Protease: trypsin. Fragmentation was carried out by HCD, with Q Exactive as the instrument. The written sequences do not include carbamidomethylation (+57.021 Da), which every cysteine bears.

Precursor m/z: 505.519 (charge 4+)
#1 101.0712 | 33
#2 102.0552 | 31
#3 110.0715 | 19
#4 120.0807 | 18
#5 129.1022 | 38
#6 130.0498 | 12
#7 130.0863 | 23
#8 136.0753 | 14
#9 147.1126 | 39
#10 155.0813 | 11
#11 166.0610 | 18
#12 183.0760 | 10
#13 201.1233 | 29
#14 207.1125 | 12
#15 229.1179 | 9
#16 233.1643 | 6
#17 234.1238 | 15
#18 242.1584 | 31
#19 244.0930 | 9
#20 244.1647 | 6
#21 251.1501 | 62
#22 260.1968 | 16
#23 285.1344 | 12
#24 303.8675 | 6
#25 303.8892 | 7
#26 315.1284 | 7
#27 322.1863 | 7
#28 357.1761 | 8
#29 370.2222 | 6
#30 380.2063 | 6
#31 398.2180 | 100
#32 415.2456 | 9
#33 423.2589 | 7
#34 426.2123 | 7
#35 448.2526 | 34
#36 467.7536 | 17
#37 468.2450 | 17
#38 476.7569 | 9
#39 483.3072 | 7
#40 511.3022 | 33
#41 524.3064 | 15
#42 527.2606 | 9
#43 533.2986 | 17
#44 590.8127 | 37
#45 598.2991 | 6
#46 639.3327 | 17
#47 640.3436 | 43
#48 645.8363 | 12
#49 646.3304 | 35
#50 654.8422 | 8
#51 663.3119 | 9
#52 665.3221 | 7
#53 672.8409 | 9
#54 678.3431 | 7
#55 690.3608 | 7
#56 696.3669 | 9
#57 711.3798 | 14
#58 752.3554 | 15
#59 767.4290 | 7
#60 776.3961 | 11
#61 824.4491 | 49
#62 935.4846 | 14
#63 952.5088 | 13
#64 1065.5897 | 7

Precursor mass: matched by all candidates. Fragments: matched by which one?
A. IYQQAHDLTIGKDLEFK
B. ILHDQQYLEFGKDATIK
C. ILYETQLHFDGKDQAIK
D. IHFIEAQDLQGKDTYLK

Option D. b and y ions matched in the spectrum: 1 for A, 4 for B, 3 for C and 19 for D.

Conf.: secure
Identified fragments:
immonium Q 101.0712
immonium E 102.0552
immonium H 110.0715
immonium F 120.0807
y1-H2O 129.1022
y1-NH3 130.0863
immonium Y 136.0753
y1 147.1126
internal-DL-CO 201.1233
internal-DL 229.1179
internal-QD 244.0930
b2 251.1501
y2 260.1968
internal-HF 285.1344
internal-AQD 315.1284
internal-QDL 357.1761
a3 370.2222
b3-H2O 380.2063
b3 398.2180
y3 423.2589
y8-H2O²⁺ 467.7536
y8-NH3²⁺ 468.2450
y8²⁺ 476.7569
a4 483.3072
b4 511.3022
y4 524.3064
internal-HFIE 527.2606
y9²⁺ 533.2986
y10²⁺ 590.8127
y5 639.3327
b5 640.3436
y11-H2O²⁺ 645.8363
y11-NH3²⁺ 646.3304
y11²⁺ 654.8422
y12²⁺ 690.3608
b6 711.3798
y6 767.4290
y7 824.4491
y8-NH3 935.4846
y8 952.5088
y9 1065.5897